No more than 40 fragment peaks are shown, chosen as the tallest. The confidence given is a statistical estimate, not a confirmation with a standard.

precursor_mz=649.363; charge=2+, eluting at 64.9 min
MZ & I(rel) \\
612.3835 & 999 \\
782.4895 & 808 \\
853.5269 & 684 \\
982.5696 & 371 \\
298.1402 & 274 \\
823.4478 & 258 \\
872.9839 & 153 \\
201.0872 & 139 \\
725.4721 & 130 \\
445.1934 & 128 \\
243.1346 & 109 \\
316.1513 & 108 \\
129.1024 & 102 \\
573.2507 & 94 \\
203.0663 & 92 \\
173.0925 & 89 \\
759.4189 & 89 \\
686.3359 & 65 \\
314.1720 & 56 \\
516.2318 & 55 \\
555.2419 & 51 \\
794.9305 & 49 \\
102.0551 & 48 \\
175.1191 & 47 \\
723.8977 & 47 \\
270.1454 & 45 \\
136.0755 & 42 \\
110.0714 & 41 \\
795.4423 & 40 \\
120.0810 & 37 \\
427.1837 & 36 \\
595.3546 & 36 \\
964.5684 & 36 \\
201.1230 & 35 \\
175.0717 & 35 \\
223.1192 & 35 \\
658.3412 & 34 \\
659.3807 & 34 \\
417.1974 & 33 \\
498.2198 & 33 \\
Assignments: y1 +R = 175.1191, y5 = 612.3835, y6 +L = 725.4721, y7 +G = 782.4895, y8 +A = 853.5269, y9 +E = 982.5696, b2 +DS = 203.0663, b3 +L = 316.1513, b4 +E = 445.1934, b5 +A = 516.2318, b6 +G = 573.2507, b7 +L = 686.3359, y5-NH3 = 595.3546, b3-H2O = 298.1402, b4-H2O = 427.1837, b5-H2O = 498.2198, b6-H2O = 555.2419, a2 = 175.0717, a4 = 417.1974, a7 = 658.3412, EA-CO internal = 173.0925, EA internal = 201.0872, SL internal = 201.1230, LE internal = 243.1346, LEA internal = 314.1720, immonium E = 102.0551
Ranking:
#1 DSLEAGLPLQVR (confident, 99%)
Calculated monoisotopic mass: 1296.7038 Da
From protein: Chromogranin-A (CHGA, P10645)
Taxon: Homo sapiens
Order not shown by the fragments: D1-S2, P8-V11

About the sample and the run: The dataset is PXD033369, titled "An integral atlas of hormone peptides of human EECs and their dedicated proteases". The sample is from Homo sapiens. Experimental condition: genotype: wild type. Enzyme field: none; sample not digested. Spectrometer: Orbitrap Exploris 480.